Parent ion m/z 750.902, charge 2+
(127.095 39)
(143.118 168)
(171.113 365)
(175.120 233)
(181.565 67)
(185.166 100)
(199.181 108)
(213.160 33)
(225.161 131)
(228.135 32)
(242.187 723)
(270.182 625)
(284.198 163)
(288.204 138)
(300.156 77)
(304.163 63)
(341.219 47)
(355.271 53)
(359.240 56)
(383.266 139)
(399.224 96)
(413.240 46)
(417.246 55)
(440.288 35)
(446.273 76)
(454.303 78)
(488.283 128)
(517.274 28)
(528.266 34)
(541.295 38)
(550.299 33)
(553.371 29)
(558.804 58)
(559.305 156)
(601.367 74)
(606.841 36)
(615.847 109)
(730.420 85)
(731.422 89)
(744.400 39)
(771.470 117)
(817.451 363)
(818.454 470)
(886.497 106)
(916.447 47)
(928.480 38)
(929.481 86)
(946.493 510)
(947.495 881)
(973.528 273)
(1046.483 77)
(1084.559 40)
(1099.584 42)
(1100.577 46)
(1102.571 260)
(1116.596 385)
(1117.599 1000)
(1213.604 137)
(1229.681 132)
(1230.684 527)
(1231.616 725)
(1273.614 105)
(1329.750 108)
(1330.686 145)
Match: K[+42.0106]VEESDK[+42.0106]LAIER (highly likely)
Modifications: acetylation on K1 and acetylation on K7; Chemical formula: C64H109N17O24; Explained intensity: 35%; Bond coverage: 11 of 11; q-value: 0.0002; Organism: Saccharomyces cerevisiae; Precursor neutral mass: 1499.789 Da; Order not fixed by the main ion series: none
Peak annotations: {"y1": 175.120, "y2": 304.163, "y3": 417.246, "y4": 488.283, "y5": 601.367, "y6": 771.470, "y7": 886.497, "y8": 973.528, "y9": 1102.571, "y10": 1231.616, "y11": 1330.686, "b2": 270.182, "b3": 399.224, "b4": 528.266, "b9": 1084.559, "y10-18": 1213.604, "a1": 143.118, "a2": 242.187}

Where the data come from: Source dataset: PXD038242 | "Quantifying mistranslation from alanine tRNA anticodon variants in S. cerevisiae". In terms of species, the sample is from Saccharomyces cerevisiae. Recorded for this sample: material: cells; medium: medium lacking leucine and uracil. Protein digestion was performed with trypsin. Spectra were acquired by HCD fragmentation; the instrument was Orbitrap Eclipse.